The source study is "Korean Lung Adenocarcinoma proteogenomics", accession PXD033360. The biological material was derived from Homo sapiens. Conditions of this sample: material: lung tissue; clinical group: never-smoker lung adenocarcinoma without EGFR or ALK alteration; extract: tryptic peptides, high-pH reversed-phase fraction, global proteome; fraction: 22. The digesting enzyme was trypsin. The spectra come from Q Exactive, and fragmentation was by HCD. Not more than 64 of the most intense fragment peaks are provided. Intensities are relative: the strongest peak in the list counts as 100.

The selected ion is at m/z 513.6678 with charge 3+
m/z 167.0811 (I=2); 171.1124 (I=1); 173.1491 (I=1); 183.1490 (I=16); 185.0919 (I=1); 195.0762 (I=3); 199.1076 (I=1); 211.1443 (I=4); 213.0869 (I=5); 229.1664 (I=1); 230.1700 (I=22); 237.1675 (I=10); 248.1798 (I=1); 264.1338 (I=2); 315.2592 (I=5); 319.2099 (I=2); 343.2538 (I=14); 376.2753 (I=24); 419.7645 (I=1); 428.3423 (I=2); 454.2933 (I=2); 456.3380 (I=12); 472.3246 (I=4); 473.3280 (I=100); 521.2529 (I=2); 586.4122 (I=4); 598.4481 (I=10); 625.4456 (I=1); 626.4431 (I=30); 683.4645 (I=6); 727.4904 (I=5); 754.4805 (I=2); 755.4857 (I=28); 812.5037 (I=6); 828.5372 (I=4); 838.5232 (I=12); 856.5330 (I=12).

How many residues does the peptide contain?
The peptide is 10 residues long.

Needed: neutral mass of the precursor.
1537.982 Da, calculated as (m/z − 1.00728) × 3.

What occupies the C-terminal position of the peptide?
Lysine, written K.

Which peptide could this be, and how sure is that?
[TMT6plex]-LLGIETPLPK[TMT6plex]
How sure: secure, 99%

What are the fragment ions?
y1 +K[TMT6plex] (376.2753) | y2 +P (473.3280) | y2++ (237.1675) | y3 +L (586.4122) | y4 +P (683.4645) | b1 +[TMT6plex]-L (343.2538) | b2 +L (456.3380) | b4 +GI (626.4431) | b5 +E (755.4857) | b6 +T (856.5330) | b6-H2O (838.5232) | a1 (315.2592) | a2 (428.3423) | a4 (598.4481) | a5 (727.4904) | a6 (828.5372) | int LG (171.1124) | int PL-CO (183.1490) | int TP (199.1076) | int PL (211.1443) | whole tag (230.1700)

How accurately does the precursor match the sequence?
The calculated m/z is 513.6689, so the error is -2.2 ppm.

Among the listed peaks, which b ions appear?
b1, b2, b4, b5 and b6.

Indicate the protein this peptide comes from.
Intercellular adhesion molecule 1 (ICAM1, P05362), residues 57 to 66.